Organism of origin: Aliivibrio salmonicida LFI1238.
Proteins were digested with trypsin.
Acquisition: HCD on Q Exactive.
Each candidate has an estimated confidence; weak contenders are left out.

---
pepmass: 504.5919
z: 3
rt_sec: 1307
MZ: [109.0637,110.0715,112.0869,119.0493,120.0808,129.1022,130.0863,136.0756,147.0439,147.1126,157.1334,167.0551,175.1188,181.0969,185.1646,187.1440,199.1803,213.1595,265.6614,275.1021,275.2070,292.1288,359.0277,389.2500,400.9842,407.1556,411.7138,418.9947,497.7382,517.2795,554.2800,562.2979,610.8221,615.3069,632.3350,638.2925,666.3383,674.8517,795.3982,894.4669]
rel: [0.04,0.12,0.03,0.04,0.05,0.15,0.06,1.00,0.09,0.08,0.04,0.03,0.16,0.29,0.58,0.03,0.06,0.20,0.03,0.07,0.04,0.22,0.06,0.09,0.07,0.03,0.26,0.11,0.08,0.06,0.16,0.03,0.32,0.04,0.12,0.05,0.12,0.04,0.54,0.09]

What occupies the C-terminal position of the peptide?
R, that is, arginine.

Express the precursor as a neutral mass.
Using (m/z − 1.00728) × 3, the mass is 1510.754 Da.

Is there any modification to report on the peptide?
No, none to report.

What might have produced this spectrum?
YQILGDYEAQRR, probability 0.99

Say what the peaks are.
175.12  y1
265.66  y4^2+
411.71  y6^2+
497.74  y8^2+
554.28  y9^2+
610.82  y10^2+
674.85  y11^2+
292.13  b2
666.34  y11-NH3^2+
275.10  b2-NH3
112.09  immonium R-NH3
136.08  immonium Y
Apparently also in the isolation window: IVYQDLTR (2+, m/z 504.28): b2 213.16, y3 389.25, y5 632.34, y6 795.40, y7 894.47